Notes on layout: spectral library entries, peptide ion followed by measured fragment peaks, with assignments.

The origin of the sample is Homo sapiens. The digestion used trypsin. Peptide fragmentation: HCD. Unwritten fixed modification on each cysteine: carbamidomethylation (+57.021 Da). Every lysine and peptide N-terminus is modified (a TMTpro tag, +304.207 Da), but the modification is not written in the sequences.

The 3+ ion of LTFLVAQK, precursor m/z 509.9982
[110.071,4]|[120.081,43] (immonium F)|[143.118,9] (internal VA-CO)|[159.092,32]|[170.060,3]|[171.113,6] (internal VA)|[183.076,3]|[185.165,2]
[187.086,4]|[194.648,3]|[200.103,6] (internal AQ)|[200.139,3]|[226.082,2]|[226.164,3] (y(1)(2+))|[228.134,4]|[230.171,7]
[232.177,3]|[233.182,4]|[243.109,3]|[281.189,10]|[281.679,8] (y(2)-NH3(2+))|[290.193,3] (y(2)(2+))|[305.215,12] (whole tag)|[308.684,2]
[376.252,4]|[388.289,5]|[390.304,4] (a(1))|[405.278,3]|[418.299,18] (b(1))|[432.270,3]|[433.274,27]|[450.318,4]
[451.321,76] (y(1))|[475.321,8]|[489.337,6]|[501.336,15] (b(2)-H2O)|[518.365,4]|[519.347,40] (b(2))|[545.356,3]|[546.358,23]
[552.370,4]|[560.373,7]|[562.352,21] (y(2)-NH3)|[566.347,3]|[579.379,25] (y(2))|[580.368,7]|[594.394,4]|[615.384,3]
[622.389,18]|[633.389,3] (y(3)-NH3)|[638.419,16] (a(3))|[648.405,18] (b(3)-H2O)|[650.416,33] (y(3))|[665.417,3]|[666.415,100] (b(3))|[681.374,5]
[688.430,10]|[732.438,7]|[735.473,4]|[749.483,6] (y(4))|[751.504,10] (a(4))|[764.409,5]|[779.499,67] (b(4))|[878.569,6] (b(5))
Estimated probability: 0.99

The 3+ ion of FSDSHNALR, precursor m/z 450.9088
[110.071,100] (immonium H)|[115.052,2]|[120.081,12] (immonium F)|[158.092,3] (y(1)-NH3)|[175.119,6] (y(1))|[181.108,2]|[186.089,1] (internal NA)|[197.103,1] (internal SH-CO)
[225.098,2] (internal SH)|[230.171,6]|[231.113,7]|[232.178,2]|[233.180,3]|[253.093,7]|[305.215,6] (whole tag)|[305.675,2] (y(5)(2+))
[323.225,11]|[359.240,2] (y(3))|[364.252,4]|[365.554,6]|[368.172,10]|[388.289,2]|[395.723,1]|[396.167,11]
[421.783,8]|[434.296,2]|[453.290,1]|[467.758,3]|[469.763,2]|[473.282,6] (y(4))|[479.297,19]|[483.198,1]
[511.193,10]|[515.767,1]|[520.342,2]|[524.772,2]|[525.279,2]|[538.353,1]|[547.824,2]|[562.293,2]
[580.214,3]|[596.311,2]|[635.370,3]|[653.379,2]|[654.342,4] (b(3))|[655.348,4]|[681.423,3]|[686.436,2]
[687.440,2]|[698.374,2]|[742.380,2]|[796.453,5]|[797.450,5]|[799.461,1]|[800.458,3]|[802.462,3]
[803.465,4]|[900.433,2]|[901.436,3]|[1030.469,2]|[1032.471,2]|[1040.503,1]|[1044.508,1]|[1048.521,2]
Estimated probability: 0.98

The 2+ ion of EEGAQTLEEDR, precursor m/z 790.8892
[112.087,5] (immonium R-NH3)|[116.070,5]|[157.740,3]|[157.851,4]|[158.092,7] (y(1)-NH3)|[175.118,69] (y(1))|[212.102,3]|[215.139,3] (internal TL)
[230.171,5]|[232.177,2]|[233.181,5]|[243.134,2] (internal LE)|[273.119,7] (y(2)-NH3)|[290.145,24] (y(2))|[305.214,3] (whole tag)|[384.150,3]
[406.263,4] (a(1))|[419.188,16] (y(3))|[434.258,13] (b(1))|[451.731,6]|[460.736,4]|[548.229,4] (y(4))|[563.299,9] (b(2))|[620.322,9] (b(3))
[661.312,6] (y(5))|[663.362,5] (a(4))|[691.358,13] (b(4))|[762.361,6] (y(6))|[768.877,3]|[781.884,5] (precursor-H2O(2+))|[819.417,14] (b(5))|[873.395,3] (y(7)-NH3)
[876.438,2]|[890.418,4] (y(7))|[902.454,7] (b(6)-H2O)|[920.464,10] (b(6))|[961.451,4] (y(8))|[1018.476,28] (y(9))|[1033.547,5] (b(7))|[1129.511,3] (y(10)-H2O)
[1147.518,20] (y(10))|[1162.588,5] (b(8))|[1245.519,5]|[1246.519,5]|[1276.558,4]|[1291.627,2] (b(9))|[1348.593,7]|[1351.603,6]
[1375.605,3]|[1376.608,4]|[1401.617,8]|[1402.609,22]|[1406.633,11]|[1408.627,9]|[1418.635,24]|[1419.632,72]
[1420.631,100]|[1423.642,27]|[1424.645,35]|[1425.648,39]|[1447.628,4]|[1448.625,5]|[1449.627,6]|[1453.641,3]
Estimated probability: 0.99

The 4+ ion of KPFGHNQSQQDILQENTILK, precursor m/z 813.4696
[110.071,4] (immonium H)|[216.097,7] (internal QS)|[224.102,6]|[230.172,7]|[233.181,4]|[242.149,6] (internal LQ)|[244.092,3] (internal QD)|[258.108,4] (internal QE)
[305.215,7] (whole tag)|[323.226,4]|[327.130,5]|[354.140,4]|[369.264,9] (b(1)(2+))|[388.289,4]|[438.159,3]|[450.318,4]
[451.321,53] (y(1))|[473.279,5] (b(7)(3+))|[496.284,3]|[502.288,3] (b(8)(3+))|[519.835,4] (b(4)(2+))|[535.643,3]|[538.972,5]|[544.975,7] (b(9)(3+))
[550.651,4]|[563.403,3]|[564.405,71] (y(2))|[587.663,8] (b(10)(3+))|[588.369,8] (b(5)(2+))|[607.410,3]|[614.657,4]|[620.000,5]
[620.329,20]|[625.671,8]|[626.004,100] (b(11)(3+))|[645.386,9] (b(6)(2+))|[654.365,9]|[658.025,3]|[663.698,15] (b(12)(3+))|[677.489,20] (y(3))
[701.394,6] (b(13)(3+))|[709.414,14] (b(7)(2+))|[737.520,18] (b(1))|[743.929,4] (b(8)-H2O(2+))|[744.076,3] (b(14)(3+))|[744.417,5] (b(8)-NH3(2+))|[752.932,9] (b(8)(2+))|[778.536,9] (y(4))
[802.963,3]|[807.956,4] (b(9)-H2O(2+))|[816.959,11] (b(9)(2+))|[875.556,5] (y(5)-NH3)|[880.988,8] (b(10)(2+))|[892.580,8] (y(5))|[929.989,7] (b(11)-NH3(2+))|[938.002,4]
[938.502,54] (b(11)(2+))|[981.049,5]|[995.044,17] (b(12)(2+))|[1004.607,3]|[1021.619,5] (y(6))|[1051.584,12] (b(13)(2+))|[1115.614,6] (b(14)(2+))|[1139.472,5]
Estimated probability: 0.90